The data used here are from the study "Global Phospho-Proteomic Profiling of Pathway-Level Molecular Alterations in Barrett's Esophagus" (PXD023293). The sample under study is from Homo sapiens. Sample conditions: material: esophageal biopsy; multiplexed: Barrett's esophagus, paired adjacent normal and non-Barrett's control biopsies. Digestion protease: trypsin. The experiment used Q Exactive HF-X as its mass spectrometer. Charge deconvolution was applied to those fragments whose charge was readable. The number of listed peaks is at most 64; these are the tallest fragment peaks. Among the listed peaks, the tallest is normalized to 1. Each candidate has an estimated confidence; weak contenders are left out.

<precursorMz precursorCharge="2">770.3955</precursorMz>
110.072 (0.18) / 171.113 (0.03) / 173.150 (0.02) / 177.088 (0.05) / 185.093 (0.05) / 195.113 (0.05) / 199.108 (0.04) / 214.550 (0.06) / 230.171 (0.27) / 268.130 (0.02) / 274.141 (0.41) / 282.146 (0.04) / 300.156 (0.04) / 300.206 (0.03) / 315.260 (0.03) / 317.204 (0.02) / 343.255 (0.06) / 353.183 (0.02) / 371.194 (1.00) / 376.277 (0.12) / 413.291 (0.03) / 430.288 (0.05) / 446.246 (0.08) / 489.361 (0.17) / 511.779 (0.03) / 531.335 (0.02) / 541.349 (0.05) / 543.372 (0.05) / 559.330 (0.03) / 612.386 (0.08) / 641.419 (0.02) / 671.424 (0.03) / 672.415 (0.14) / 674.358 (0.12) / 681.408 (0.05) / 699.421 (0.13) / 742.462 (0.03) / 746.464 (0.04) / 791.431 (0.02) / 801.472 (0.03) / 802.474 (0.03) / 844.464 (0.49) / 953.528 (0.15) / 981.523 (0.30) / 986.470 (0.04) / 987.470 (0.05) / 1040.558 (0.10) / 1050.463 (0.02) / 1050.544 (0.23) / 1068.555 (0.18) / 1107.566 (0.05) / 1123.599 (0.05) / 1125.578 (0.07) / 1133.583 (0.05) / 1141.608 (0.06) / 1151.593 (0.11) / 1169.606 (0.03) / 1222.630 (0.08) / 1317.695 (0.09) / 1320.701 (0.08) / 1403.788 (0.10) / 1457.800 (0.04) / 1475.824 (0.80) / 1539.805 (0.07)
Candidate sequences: {"(+229.16)-LSLEGDHSTPPSA": "99%"}
Elemental formula: C63[13C]4H107N16[15N]O24 | Share of listed intensity explained: 59% | Backbone bonds with an ion: 10 of 12 | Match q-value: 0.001 | Precursor neutral mass: 1538.776 Da | Order taken from the database: G5-D6, S12-A13
Peaks accounted for:
y2	177.088
y3	274.141
y4	371.194
b1	343.255
b2	430.288
b3	543.372
b4	672.415
b6	844.464
b7	981.523
b8	1068.555
b9	1169.606
y4-H2O	353.183
b8-H2O	1050.544
b9-H2O	1151.593
a1	315.260
a7	953.528
a8	1040.558
a9	1141.608
internal TP-CO	171.113
internal PS	185.093
internal PP	195.113
internal TP	199.108
internal PPS	282.146
internal LEG	300.156
imm. H	110.072
intact tag	230.171